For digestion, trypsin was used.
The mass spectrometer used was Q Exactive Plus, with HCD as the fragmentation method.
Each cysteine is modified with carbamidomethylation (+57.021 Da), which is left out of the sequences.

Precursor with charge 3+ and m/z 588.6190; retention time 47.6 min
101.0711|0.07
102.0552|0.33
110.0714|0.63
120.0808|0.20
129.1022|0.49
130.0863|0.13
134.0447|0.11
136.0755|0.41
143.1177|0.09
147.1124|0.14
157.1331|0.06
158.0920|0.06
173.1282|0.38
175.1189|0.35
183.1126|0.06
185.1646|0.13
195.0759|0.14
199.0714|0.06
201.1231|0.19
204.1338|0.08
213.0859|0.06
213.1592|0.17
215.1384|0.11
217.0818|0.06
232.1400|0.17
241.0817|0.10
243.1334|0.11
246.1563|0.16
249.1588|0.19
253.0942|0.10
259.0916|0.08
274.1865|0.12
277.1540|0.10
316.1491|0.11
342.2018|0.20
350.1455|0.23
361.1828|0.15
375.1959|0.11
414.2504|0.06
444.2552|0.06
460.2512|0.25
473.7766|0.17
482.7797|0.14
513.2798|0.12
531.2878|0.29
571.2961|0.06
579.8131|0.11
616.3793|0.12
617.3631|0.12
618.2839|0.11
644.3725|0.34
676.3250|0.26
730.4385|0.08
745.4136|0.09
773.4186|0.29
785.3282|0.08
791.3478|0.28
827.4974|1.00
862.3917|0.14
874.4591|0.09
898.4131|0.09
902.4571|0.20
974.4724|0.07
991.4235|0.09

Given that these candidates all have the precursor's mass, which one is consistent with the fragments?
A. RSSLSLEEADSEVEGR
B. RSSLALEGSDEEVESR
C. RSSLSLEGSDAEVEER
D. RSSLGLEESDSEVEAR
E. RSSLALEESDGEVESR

Candidate A. Per candidate, the matched b and y ions number 13 for A, 2 for B, 6 for C, 4 for D and 4 for E.

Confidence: 99%
Labelled peaks: y1 = 175.1189 | b6 = 644.3725 | Imm-E = 102.0552 | b5 = 531.2878 | b7 = 773.4186 | y7 = 791.3478 | y6 = 676.3250 | y4 = 460.2512 | b8 = 902.4571 | y2 = 232.1400 | y3 = 361.1828 | y8 = 862.3917 | b5-18 = 513.2798 | a6 = 616.3793 | internal SEV = 316.1491 | a8 = 874.4591 | y9 = 991.4235 | y1-17 = 158.0920 | b4 = 444.2552